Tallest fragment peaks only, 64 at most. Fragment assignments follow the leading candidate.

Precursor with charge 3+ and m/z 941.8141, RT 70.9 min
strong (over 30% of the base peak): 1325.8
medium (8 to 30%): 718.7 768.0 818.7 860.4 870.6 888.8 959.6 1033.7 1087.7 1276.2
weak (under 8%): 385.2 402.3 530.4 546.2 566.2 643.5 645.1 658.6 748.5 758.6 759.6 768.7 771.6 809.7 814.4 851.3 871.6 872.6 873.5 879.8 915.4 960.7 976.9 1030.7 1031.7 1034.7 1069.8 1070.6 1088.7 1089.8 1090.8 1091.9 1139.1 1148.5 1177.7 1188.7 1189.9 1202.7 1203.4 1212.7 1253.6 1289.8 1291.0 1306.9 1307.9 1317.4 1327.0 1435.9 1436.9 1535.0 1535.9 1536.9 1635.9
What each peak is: 402.3 = y3 +QVR | 530.4 = y4 +Q | 643.5 = y5 +L | 758.6 = y6 +D | 959.6 = y8 +SN | 1030.7 = y9 +A | 1087.7 = y10 +G | 1188.7 = y11 +T | 1289.8 = y12 +T | 1148.5 = y21^2 | 1212.7 = y22^2 +E | 771.6 = b5 | 870.6 = b6 +V | 1090.8 = b8 +YG | 1177.7 = b9 +S | 1306.9 = b10 +E | 1435.9 = b11 +E | 718.7 = b11^2 | 1535.0 = b12 +V | 768.0 = b12^2 | 1635.9 = b13 +T | 818.7 = b13^2 | 1070.6 = y10-NH3 | 860.4 = b14-H2O^2 | 888.8 = b15-H2O^2 | 1033.7 = b7 or b18^2 | 759.6 = y6+i | 871.6 = b6+i | 960.7 = y8+i | 1031.7 = y9+i | 1088.7 = y10+i | 1189.9 = y11+i | 1291.0 = y12+i | 1436.9 = b11+i | 1535.9 = b12+i
Sequence: (+229.16)-VAEELVYGSEEVTTGASNDLQQVR (prob. 0.99)
Mods: a TMT 6/10/11-plex tag on the N-terminus
Calculated mass: 2822.4137 Da
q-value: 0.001
Stretches of unproven order: V1-A2, E4-L5, Y7-G8, S17-N18, Q22-R24

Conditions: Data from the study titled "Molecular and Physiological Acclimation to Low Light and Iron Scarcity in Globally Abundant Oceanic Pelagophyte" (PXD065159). The sample is from Pelagomonas calceolata. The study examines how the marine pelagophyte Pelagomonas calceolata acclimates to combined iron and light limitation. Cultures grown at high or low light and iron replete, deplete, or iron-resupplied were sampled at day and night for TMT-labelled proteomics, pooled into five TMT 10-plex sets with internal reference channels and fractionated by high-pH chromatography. Sample details: strain: CCMP1756; material: cells; medium: Aquil synthetic seawater; mixed conditions: iron replete, deplete and resupply at high and low light, day and night, plus pooled reference; fraction: 10. Digestion: trypsin. The instrument in this experiment was LTQ Orbitrap Velos; ions were fragmented by CID. The fragment scans are low resolution (about ±0.5 m/z).